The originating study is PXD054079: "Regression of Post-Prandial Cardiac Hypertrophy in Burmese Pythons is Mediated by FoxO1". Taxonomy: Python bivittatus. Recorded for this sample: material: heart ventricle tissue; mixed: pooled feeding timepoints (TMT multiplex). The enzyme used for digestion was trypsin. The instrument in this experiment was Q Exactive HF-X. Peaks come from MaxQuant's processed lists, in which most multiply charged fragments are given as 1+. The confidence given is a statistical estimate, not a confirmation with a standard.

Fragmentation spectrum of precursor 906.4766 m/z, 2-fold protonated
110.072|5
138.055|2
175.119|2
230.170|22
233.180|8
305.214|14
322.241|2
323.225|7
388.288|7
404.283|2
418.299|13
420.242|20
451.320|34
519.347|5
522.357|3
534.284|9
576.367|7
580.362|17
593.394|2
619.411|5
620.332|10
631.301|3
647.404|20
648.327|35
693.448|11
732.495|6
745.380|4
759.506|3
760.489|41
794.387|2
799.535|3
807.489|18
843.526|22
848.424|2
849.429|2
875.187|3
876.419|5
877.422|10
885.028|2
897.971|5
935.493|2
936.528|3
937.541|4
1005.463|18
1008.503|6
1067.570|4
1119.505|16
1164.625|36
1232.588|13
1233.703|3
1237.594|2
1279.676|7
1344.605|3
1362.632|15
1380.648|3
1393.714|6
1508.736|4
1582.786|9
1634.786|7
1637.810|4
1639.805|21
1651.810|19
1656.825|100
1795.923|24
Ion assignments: 451.32 (y1); 580.36 (y2); 693.45 (y3); 807.49 (y4); 936.53 (y5); 1067.57 (y6); 1164.63 (y7); 420.24 (b1); 534.28 (b2); 648.33 (b3); 745.38 (b4); 876.42 (b5); 1005.46 (b6); 1119.51 (b7); 1232.59 (b8); 631.30 (b3-17); 1344.61 (b9-17); 620.33 (a3); 848.42 (a5); 897.97 (parent-17^2); 305.21 (whole tag)
Matches:
1. [TMTpro]-DNNPMENLEK[TMTpro] (almost certain, 99%)
Modifications: a TMTpro tag on the N-terminus and a TMTpro tag on K10
Error: +0.3 ppm
Bonds covered: 9 of 9
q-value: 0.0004
Order not shown by the fragments: none